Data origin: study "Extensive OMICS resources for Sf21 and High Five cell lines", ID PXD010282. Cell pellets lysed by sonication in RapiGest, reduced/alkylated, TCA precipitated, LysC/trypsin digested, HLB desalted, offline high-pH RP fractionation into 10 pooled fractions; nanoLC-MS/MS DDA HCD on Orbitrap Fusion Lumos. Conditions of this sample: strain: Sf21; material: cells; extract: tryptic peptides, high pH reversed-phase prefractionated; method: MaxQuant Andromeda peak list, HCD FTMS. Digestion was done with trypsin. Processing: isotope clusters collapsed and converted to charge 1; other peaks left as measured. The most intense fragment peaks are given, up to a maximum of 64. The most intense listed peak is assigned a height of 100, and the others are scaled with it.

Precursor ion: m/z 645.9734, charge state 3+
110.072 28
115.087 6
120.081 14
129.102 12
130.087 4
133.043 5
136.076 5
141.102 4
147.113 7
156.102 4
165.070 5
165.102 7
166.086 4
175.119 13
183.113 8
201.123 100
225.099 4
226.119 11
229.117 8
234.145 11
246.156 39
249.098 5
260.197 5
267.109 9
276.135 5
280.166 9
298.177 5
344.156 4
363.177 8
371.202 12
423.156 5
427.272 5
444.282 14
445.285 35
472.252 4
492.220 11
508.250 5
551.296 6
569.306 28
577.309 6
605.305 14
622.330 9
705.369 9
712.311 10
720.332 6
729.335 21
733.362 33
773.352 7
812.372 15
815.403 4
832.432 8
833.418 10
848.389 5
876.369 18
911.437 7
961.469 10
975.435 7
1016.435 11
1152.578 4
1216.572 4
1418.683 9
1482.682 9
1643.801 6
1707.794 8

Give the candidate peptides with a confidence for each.
DLPQHELQVM[Oxidation]C[Carbamidomethyl]PTHSK
ID confidence: firm, 99%

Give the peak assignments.
H immonium 110.072
y1-H2O 129.102
y1-NH3 130.087
C(cam) immonium 133.043
y1 147.113
a2 201.123
internal-HS 225.099
internal-PQ 226.119
b2 229.117
y2 234.145
internal-HE-H2O 249.098
internal-HE 267.109
a3 298.177
internal-PQH 363.177
y3 371.202
y4 472.252
internal-PQHE 492.220
internal-QHEL 508.250
y5-H2O 551.296
y5 569.306
internal-PQHEL 605.305
y6-NH3 712.311
b6 720.332
y6 729.335
internal-PQHELQ 733.362
y7-CH4SO 812.372
b7-H2O 815.403
b7 833.418
y7 876.369
y8-CH4SO 911.437
b8 961.469
y8 975.435
y10-CH4SO 1152.578
y10 1216.572
y12-CH4SO 1418.683
y12 1482.682
y14-CH4SO 1643.801
y14 1707.794

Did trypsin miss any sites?
No, none.

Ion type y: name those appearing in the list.
y1, y2, y3, y4, y5, y6, y7, y8, y10, y12 and y14.

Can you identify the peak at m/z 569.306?
m/z 569.306 is due to y5, that is, the last 5 residues (PTHSK), charge 1+.